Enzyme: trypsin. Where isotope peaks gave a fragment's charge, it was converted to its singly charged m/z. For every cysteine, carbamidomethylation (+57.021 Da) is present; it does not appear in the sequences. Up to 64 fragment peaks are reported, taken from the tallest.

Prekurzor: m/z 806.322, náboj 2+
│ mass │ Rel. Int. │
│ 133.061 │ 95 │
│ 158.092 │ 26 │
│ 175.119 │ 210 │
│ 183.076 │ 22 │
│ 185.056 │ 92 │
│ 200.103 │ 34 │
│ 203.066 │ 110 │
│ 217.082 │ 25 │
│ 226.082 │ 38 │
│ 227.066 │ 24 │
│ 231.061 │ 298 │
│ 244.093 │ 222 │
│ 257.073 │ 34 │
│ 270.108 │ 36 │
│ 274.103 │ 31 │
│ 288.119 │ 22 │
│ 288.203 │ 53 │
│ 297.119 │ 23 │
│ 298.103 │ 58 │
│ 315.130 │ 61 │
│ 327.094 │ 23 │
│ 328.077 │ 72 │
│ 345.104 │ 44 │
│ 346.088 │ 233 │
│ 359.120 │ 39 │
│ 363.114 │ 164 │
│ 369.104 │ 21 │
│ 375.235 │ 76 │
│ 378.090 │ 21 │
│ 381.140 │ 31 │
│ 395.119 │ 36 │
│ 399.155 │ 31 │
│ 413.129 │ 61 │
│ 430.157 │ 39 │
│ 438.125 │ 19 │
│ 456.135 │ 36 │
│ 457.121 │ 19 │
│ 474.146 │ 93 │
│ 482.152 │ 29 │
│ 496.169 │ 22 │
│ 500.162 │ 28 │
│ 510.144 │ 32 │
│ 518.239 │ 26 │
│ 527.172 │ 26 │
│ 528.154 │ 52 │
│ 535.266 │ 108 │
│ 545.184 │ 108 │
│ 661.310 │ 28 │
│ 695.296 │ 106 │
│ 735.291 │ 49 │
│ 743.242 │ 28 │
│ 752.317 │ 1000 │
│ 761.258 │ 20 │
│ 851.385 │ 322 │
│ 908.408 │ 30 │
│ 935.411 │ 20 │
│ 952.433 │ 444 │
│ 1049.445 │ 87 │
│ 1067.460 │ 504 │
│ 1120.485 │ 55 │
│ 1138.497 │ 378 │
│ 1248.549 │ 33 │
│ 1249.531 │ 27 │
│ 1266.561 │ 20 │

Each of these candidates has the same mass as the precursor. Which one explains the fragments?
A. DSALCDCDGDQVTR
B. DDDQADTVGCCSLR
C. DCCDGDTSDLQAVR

B; DDDQADTVGCCSLR. Number of matched b and y ions: 4 for A, 16 for B and 1 for C.

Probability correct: 99%
Identified fragments:
y1-NH3: 158.09
y1: 175.12
internal QA: 200.10
a2: 203.07
internal DT: 217.08
b2: 231.06
internal DQ: 244.09
internal ADT-H2O: 270.11
internal ADT: 288.12
y2: 288.20
internal DQA: 315.13
b3-H2O: 328.08
b3: 346.09
internal DDQ: 359.12
y3: 375.24
internal GCC: 378.09
internal DDQA: 430.16
b4-H2O: 456.14
b4-NH3: 457.12
b4: 474.15
y4-NH3: 518.24
b5-H2O: 527.17
b5-NH3: 528.15
y4: 535.27
b5: 545.18
y5: 695.30
y6-NH3: 735.29
b7-H2O: 743.24
y6: 752.32
b7: 761.26
y7: 851.39
y8-NH3: 935.41
y8: 952.43
y9-H2O: 1049.45
y9: 1067.46
y10-H2O: 1120.49
y10: 1138.50
y11-H2O: 1248.55
y11-NH3: 1249.53
y11: 1266.56